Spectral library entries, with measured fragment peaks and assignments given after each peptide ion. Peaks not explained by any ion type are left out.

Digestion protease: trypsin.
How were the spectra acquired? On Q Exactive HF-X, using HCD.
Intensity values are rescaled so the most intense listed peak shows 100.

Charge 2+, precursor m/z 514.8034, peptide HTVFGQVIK
101.07	12	imm(Q)
110.07	100	imm(H)
120.08	14	imm(F)
129.10	32	y1-H2O
130.09	21	y1-NH3
147.11	39	y1
173.13	11	int TV-CO
186.09	11	int GQ
200.14	8	int QV-CO
201.13	10	int TV
228.14	27	int QV
239.12	36	b2
260.20	19	y2
505.80	62	parent-H2O^2
670.34	22	b6
691.42	13	y6
751.40	17	b7-H2O
769.41	16	b7
790.49	23	y7
891.54	22	y8
Estimated confidence: confident

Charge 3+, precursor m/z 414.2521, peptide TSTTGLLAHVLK
110.07	25	imm(H)
129.10	22	y1-H2O
130.09	41	y1-NH3
147.11	32	y1
157.14	21	int LA-CO
159.08	11	int TG
161.09	100	a2
171.08	21	b2-H2O
175.11	31	int TT-CO
185.13	11	int LA
189.09	56	b2
203.11	22	int TT
237.14	12	int HV
260.20	19	y2
272.13	14	b3-H2O
272.16	13	int TGL
308.18	17	int AHV
340.73	12	y6^2
359.27	15	y3
421.26	19	int LAHV
425.78	13	y8^2
476.31	22	y9^2
496.33	30	y4
567.37	55	y5
680.45	55	y6
850.56	46	y8
Estimated confidence: confident

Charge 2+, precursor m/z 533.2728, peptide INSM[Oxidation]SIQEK
129.10	65	y1-H2O
130.09	25	y1-NH3
147.11	47	y1
200.14	26	a2
211.11	32	b2-NH3
228.14	65	b2
604.34	50	y5
662.32	27	b6
751.37	31	y6
838.41	100	y7
952.45	74	y8
Estimated confidence: confident